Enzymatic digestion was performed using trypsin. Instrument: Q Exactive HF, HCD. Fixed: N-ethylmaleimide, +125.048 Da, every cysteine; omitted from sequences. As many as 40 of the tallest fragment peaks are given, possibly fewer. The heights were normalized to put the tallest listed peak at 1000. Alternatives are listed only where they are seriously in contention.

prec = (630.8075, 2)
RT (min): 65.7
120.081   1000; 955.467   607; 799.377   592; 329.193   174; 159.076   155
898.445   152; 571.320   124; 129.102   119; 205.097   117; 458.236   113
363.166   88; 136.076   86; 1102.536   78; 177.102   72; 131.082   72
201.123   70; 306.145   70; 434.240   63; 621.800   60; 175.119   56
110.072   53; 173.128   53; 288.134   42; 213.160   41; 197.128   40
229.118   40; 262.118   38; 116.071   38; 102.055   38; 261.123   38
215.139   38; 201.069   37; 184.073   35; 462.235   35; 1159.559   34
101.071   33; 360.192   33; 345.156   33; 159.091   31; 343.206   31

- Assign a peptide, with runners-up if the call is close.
  TGFGVCIEGPR, very high

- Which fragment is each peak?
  [(102.06, "imm. E"), (120.08, "imm. F"), (131.08, "a2"), (159.08, "b2"), (175.12, "y1"), (177.10, "int. GF-CO"), (205.10, "int. GF"), (262.12, "int. GFG"), (288.13, "b3-H2O"), (306.15, "b3"), (329.19, "y3"), (345.16, "b4-H2O"), (363.17, "b4"), (434.24, "a5"), (458.24, "y4"), (462.24, "b5"), (571.32, "y5"), (621.80, "precursor-H2O²⁺"), (799.38, "y6"), (898.45, "y7"), (955.47, "y8"), (1102.54, "y9"), (1159.56, "y10")]